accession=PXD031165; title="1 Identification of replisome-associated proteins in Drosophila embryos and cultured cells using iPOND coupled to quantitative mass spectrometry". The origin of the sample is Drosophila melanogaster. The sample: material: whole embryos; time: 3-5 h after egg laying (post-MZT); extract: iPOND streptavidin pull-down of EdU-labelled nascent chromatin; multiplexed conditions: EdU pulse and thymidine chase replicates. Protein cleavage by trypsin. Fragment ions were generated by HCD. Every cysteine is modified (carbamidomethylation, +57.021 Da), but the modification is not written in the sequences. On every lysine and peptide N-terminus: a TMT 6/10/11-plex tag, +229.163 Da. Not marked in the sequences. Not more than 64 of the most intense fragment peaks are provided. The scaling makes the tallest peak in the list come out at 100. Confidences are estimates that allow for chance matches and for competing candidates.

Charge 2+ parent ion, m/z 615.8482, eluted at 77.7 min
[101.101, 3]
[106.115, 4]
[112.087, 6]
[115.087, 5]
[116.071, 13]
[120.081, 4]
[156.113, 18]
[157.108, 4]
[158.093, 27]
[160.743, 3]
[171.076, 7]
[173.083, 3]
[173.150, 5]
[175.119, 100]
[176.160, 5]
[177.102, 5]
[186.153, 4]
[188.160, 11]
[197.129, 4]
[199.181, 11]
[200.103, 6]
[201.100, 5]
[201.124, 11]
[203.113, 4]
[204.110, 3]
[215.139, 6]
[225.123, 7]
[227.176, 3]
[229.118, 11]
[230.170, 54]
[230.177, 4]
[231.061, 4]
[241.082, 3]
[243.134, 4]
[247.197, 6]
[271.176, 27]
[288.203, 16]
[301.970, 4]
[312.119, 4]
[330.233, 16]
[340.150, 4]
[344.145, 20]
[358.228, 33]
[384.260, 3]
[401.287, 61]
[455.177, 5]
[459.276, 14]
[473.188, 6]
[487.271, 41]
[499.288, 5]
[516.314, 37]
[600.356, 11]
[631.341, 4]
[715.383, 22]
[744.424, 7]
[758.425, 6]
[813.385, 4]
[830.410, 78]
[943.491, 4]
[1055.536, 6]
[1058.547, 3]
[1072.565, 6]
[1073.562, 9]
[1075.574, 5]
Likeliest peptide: QELDDILR
Conf.: high
Other possibilities: none
Chemical formula: C50[13C]4H92N13[15N]O18
Intensity explained: 79%
Cleavages seen: 7 of 7
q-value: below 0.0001
Ions assigned:
mz,ion
175.119,y1
288.203,y2
401.287,y3
516.314,y4
631.341,y5
744.424,y6
358.228,b1
487.271,b2
600.356,b3
715.383,b4
830.410,b5
943.491,b6
157.108,y1-H2O
158.093,y1-NH3
271.176,y2-NH3
384.260,y3-NH3
499.288,y4-NH3
813.385,b5-NH3
330.233,a1
459.276,a2
199.181,IL-CO internal
201.124,LD-CO internal
215.139,EL-CO internal
225.123,EL-H2O internal
227.176,IL internal
229.118,LD internal
231.061,DD internal
243.134,EL internal
344.145,LDD internal
473.188,ELDD internal
112.087,imm R-NH3
230.170,tag ion